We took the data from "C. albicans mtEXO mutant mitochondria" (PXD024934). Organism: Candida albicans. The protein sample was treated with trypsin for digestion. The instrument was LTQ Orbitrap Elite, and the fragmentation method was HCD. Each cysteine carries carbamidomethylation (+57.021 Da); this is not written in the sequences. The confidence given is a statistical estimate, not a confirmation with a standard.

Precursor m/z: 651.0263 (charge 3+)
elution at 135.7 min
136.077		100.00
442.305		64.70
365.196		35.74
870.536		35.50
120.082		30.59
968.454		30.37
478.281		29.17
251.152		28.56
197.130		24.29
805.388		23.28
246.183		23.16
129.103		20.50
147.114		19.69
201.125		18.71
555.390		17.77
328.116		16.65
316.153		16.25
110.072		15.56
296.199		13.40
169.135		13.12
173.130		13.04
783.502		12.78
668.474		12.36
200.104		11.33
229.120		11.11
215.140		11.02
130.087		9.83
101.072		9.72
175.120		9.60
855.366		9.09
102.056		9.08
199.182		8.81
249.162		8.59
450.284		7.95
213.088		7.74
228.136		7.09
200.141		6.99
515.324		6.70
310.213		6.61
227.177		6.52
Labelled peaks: y1 at 147.114 | y2 at 246.183 | y3^2 at 173.130 | y4 at 442.305 | y5 at 555.390 | y6 at 668.474 | y7 at 783.502 | y8 at 870.536 | b2 at 251.152 | b3 at 365.196 | b4 at 478.281 | b7 at 805.388 | b8 at 968.454 | y1-H2O at 129.103 | y1-NH3 at 130.087 | a4 at 450.284 | PV-CO internal at 169.135 | PV internal at 197.130 | IL-CO internal at 199.182 | NI-CO internal at 200.141 | LS internal at 201.125 | PD internal at 213.088 | IL internal at 227.177 | NI internal at 228.136 | DI internal at 229.120 | PVV internal at 296.199 | LPV internal at 310.213 | LSD internal at 316.153 | PDD internal at 328.116 | imm(H) at 110.072 | imm(Y) at 136.077
First choice: LHNIPDDYLSDILPVVK (confidence 0.99)
Chemical formula: C90H143N21O27
Calculated monoisotopic mass: 1950.0462 Da
Precursor error: +5.6 ppm
Explained intensity: 86%
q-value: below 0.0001
Stretches of unproven order: L1-H2, P5-D7